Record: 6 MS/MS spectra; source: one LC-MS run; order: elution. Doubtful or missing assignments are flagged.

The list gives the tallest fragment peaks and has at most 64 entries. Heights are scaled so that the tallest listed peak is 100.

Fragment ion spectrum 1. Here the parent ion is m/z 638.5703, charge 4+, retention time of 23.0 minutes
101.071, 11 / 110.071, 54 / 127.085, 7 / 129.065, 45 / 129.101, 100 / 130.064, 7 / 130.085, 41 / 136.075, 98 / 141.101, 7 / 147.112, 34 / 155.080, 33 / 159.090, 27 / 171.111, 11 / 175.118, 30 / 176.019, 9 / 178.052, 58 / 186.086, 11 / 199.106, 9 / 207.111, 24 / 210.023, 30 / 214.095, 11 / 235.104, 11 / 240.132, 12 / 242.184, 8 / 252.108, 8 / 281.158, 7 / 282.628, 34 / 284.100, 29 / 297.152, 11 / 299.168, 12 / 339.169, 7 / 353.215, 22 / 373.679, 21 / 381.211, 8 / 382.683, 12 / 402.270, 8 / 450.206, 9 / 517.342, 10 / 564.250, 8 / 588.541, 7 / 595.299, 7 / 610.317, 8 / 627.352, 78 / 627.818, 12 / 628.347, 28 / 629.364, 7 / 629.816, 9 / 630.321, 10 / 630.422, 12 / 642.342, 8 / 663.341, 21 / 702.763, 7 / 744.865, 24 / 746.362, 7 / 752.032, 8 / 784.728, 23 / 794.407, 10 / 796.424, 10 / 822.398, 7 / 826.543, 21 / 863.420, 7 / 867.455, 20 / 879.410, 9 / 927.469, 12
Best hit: AGAPTGGHNLSVYAGSDKAHQEAALK picked at isotope +1
Probability correct: 90%
Next best: none found
Mods: none | Explained intensity: 44% | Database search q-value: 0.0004
Explained peaks: a2 = 101.071, Imm-H = 110.071, b2 = 129.065, y1-18 = 129.101, y1-17 = 130.085, Imm-Y = 136.075, y1 = 147.112, y2-18 = 242.184, internal-GGH = 252.108, b4 = 297.152, y4 = 402.270, internal-PTGGH = 450.206, internal-PTGGHN = 564.250, y23^4 = 588.541, y12^2 = 627.818, y6-17 = 642.342, y13^2 = 663.341, y14^2 = 744.865, y22^3 = 752.032, y15^2 = 794.407, y7 = 796.424, y8 = 867.455

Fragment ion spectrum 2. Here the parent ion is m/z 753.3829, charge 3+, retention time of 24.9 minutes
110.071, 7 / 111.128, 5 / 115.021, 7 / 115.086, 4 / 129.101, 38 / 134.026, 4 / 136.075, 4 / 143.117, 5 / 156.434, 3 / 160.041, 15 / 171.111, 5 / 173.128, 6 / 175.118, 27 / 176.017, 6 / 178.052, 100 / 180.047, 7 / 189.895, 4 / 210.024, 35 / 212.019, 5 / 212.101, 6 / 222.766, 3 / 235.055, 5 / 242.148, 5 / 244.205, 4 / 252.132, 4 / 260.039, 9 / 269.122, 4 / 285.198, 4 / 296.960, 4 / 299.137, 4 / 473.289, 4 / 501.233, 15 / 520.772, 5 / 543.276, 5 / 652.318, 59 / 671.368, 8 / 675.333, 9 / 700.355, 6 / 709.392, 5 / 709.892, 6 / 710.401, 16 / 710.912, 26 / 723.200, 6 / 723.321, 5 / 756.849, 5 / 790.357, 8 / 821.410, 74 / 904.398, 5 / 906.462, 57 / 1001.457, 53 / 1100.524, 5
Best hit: KADDLKSGATVAVPNDTVNEGR picked at isotope +1
Probability correct: 90%
Next best: none found
Mods: none | Explained intensity: 19% | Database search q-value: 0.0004
Explained peaks: y1 = 175.118, y9^2 = 501.233, b5 = 543.276, b6 = 671.368, y6 = 675.333, y7 = 790.357, y8 = 904.398, y9 = 1001.457, y10 = 1100.524

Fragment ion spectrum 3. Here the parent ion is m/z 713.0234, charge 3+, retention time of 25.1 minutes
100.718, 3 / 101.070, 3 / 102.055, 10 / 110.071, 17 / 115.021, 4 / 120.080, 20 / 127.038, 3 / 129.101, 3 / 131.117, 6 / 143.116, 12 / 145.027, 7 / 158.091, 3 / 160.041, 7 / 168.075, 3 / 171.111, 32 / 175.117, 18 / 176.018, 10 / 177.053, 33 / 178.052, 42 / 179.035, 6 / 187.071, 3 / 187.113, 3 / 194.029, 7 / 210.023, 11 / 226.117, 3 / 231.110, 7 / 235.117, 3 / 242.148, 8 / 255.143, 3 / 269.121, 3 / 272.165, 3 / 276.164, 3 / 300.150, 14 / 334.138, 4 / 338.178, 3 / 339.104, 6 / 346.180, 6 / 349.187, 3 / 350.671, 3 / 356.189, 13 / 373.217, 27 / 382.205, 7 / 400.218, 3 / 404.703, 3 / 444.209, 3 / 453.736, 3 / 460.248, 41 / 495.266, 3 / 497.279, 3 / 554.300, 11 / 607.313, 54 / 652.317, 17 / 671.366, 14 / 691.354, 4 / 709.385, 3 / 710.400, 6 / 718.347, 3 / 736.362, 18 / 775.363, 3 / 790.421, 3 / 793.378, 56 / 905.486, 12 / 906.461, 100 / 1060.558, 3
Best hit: VFVTESM[+15.9949]VGHKLGEFSPTR
Probability correct: 90%
Next best: none found
Mods: oxidation on M7 | Error: -8.9 ppm | Explained intensity: 61% | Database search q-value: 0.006
Explained peaks: Imm-E = 102.055, Imm-H = 110.071, Imm-F = 120.080, internal-LG-28 = 143.116, y1-17 = 158.091, internal-LG = 171.111, y1 = 175.117, internal-GE = 187.071, y3^2 = 187.113, y2 = 276.164, internal-LGE = 300.150, internal-SM[+15.9949]V = 334.138, y3-17 = 356.189, y3 = 373.217, y8^2 = 453.736, y4 = 460.248, y5 = 607.313, y6-18 = 718.347, y6 = 736.362, y7-18 = 775.363, y7 = 793.378, y8 = 906.461

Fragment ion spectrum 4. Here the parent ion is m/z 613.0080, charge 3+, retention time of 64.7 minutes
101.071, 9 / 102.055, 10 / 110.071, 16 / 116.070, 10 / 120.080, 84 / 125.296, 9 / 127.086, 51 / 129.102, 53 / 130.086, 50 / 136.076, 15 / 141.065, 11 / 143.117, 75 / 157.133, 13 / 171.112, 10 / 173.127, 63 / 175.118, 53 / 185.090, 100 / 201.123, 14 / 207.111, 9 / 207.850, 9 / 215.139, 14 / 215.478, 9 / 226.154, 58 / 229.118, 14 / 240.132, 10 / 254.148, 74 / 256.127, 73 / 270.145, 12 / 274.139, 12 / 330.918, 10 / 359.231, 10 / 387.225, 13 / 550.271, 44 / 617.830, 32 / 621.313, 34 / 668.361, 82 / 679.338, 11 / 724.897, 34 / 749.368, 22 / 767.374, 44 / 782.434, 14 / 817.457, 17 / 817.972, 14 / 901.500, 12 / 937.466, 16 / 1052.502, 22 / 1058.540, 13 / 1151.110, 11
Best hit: TTALITGSTAGLGAAFARR picked at isotope +2
Probability correct: 90%
Next best: none found
Mods: none | Explained intensity: 36% | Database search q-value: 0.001
Explained peaks: Imm-F = 120.080, y1 = 175.118, b2-18 = 185.090, b3-18 = 256.127, b3 = 274.139, a4 = 359.231, b4 = 387.225, y13^2 = 617.830, y14^2 = 668.361, y15^2 = 724.897, y9-17 = 901.500

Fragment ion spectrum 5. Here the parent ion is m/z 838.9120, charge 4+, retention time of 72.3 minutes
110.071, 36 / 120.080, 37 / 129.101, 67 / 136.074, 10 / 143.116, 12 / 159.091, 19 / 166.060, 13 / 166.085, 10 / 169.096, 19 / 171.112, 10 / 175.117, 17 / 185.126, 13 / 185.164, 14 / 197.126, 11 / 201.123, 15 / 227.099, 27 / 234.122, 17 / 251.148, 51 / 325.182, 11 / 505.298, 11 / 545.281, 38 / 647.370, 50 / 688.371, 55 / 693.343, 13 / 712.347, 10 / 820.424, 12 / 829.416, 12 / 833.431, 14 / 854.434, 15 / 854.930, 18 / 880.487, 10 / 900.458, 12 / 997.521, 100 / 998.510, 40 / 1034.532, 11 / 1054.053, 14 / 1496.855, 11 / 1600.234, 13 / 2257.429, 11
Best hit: LAGLTPEEAGWDGTVM[+15.9949]PAEGDKLPAGQVPSWR picked at isotope +1
Probability correct: 50%
Next best: LAGLTPEEAGW[+15.9949]DGTVMPAEGDKLPAGQVPSWR picked at isotope +1 10%; anything else 40%
Explained peaks, taking the likeliest candidate: Imm-W = 159.091, y1 = 175.117, b2 = 185.126, internal-QVP = 325.182, y4 = 545.281, y7 = 829.416, y16^2 = 854.434, y16^2 iso1 = 854.930, y8 = 900.458, y9 = 997.521

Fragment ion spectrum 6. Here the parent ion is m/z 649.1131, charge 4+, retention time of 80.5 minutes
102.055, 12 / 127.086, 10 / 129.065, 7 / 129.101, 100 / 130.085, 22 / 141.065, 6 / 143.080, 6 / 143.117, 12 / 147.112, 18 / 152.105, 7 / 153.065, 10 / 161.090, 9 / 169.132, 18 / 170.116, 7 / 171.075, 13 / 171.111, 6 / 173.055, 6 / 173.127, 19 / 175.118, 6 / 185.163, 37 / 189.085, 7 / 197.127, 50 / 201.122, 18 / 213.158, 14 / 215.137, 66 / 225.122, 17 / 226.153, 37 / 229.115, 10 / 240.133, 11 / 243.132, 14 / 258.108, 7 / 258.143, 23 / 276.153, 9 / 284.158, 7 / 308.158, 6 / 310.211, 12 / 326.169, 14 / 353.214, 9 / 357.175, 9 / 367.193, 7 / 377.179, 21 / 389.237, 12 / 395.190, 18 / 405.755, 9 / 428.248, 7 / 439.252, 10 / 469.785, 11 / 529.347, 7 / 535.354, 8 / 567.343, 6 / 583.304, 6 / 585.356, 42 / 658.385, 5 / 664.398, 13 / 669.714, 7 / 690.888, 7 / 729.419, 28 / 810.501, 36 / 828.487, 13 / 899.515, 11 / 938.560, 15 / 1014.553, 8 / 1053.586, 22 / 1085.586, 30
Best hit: ELTSLGLK[+43.0058]EAKDLVDGAPKPVLEK
Probability correct: 25%
Next best: ELTSLGLKEAK[+43.0058]DLVDGAPKPVLEK 10%; anything else 65%
Explained peaks, taking the likeliest candidate: a1 = 102.055, y1-18 = 129.101, y1-17 = 130.085, y1 = 147.112, a2 = 215.137, b2-18 = 225.122, b2 = 243.132, y2-18 = 258.143, y2 = 276.153, internal-PVL = 310.211, b3-18 = 326.169, y3 = 389.237, y7^2 = 405.755, internal-AKDL = 428.248, internal-PVLE = 439.252, y9^2 = 469.785, internal-PKPVL = 535.354, y5-18 = 567.343, b6-18 = 583.304, y5 = 585.356, internal-PKPVLE = 664.398, y13^2 = 690.888, y7 = 810.501, y9 = 938.560, y10 = 1053.586

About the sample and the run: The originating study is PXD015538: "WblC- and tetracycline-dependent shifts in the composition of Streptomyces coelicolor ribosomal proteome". The specimen is from Streptomyces coelicolor A3(2). The study tests whether the antibiotic-responsive transcription factor WblC (WhiB7) changes the protein composition of ribosomes during tetracycline stress in Streptomyces coelicolor. 70S ribosome fractions from untreated wild type, tetracycline-treated wild type and tetracycline-treated ΔwblC cells were compared by label-free quantitative proteomics. YEME cultures treated with 0.25 µg/ml tetracycline for 2 h; 70S ribosomes purified by sucrose gradient, urea denatured, reduced, alkylated, trypsin digested, C18 cleaned; nanoLC C18 100 min gradient, Q Exactive HCD, label-free quantification in MaxQuant. Sample conditions: strain: A3(2); material: 70S ribosome fraction; genotype: wblC deletion mutant; treatment: tetracycline; dose: 0.25 µg/ml; time: 2 h. Enzyme: trypsin. Instrument = Q Exactive; fragmentation = HCD.